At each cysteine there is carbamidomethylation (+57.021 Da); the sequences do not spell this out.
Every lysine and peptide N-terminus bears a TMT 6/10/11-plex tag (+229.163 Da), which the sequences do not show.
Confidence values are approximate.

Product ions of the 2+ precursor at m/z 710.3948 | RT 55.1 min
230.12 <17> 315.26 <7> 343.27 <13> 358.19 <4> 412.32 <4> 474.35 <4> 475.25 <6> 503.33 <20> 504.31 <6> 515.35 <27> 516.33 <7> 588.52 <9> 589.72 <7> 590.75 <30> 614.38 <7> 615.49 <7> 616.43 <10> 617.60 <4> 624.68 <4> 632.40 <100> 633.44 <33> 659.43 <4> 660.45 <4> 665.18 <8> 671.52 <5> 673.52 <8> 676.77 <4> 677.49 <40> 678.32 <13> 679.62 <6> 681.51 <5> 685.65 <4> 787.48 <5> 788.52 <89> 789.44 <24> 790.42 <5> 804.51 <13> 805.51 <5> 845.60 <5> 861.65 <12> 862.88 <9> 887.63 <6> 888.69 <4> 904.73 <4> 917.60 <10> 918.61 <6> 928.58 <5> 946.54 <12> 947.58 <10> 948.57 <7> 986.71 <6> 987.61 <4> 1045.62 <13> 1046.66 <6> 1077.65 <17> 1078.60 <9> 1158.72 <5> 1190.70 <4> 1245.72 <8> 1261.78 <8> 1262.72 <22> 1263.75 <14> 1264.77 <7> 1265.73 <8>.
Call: LCLGDGTVLSR 99%
Mods: only the fixed ones | Chemical formula: C57[13C]4H107N16[15N]O19S | Precursor error: -0.3 ppm | Matched intensity: 57% | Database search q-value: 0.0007 | Neutral mass: 1418.775 Da | Order not shown by the fragments: none
Matched peaks: {"a_1": 315.26, "b_1": 343.27, "y_3-NH3": 358.19, "y_4": 474.35, "b_2": 503.33, "b_2 13C": 504.31, "a_3": 588.52, "y_6-H2O": 614.38, "b_3": 616.43, "b_3 13C": 617.60, "y_6": 632.40, "y_6 13C": 633.44, "b_4": 673.52, "y_8-NH3": 787.48, "b_5": 788.52, "b_5 13C": 789.44, "y_8": 804.51, "y_8 13C": 805.51, "b_6": 845.60, "y_9": 917.60, "b_7-H2O": 928.58, "b_7": 946.54, "b_8": 1045.62, "b_8 13C": 1046.66, "y_10": 1077.65, "y_10 13C": 1078.60, "b_9": 1158.72, "b_10": 1245.72}

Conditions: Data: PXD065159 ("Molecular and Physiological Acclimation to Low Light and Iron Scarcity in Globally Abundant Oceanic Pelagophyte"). Sample from Pelagomonas calceolata. Cell pellets lysed, proteins reduced, alkylated, trypsin digested, C18 desalted, TMT10plex labelled with pooled reference channels, five sets fractionated by high-pH C18 and analysed on an LTQ Orbitrap Velos. Experimental condition: strain: CCMP1756; material: cells; medium: Aquil synthetic seawater; mixed conditions: iron replete, deplete and resupply at high and low light, day and night, plus pooled reference; fraction: 3. Enzyme used for proteolysis: trypsin. Recorded with CID fragmentation (instrument: LTQ Orbitrap Velos). MS2 resolution: low (0.5 m/z tolerance).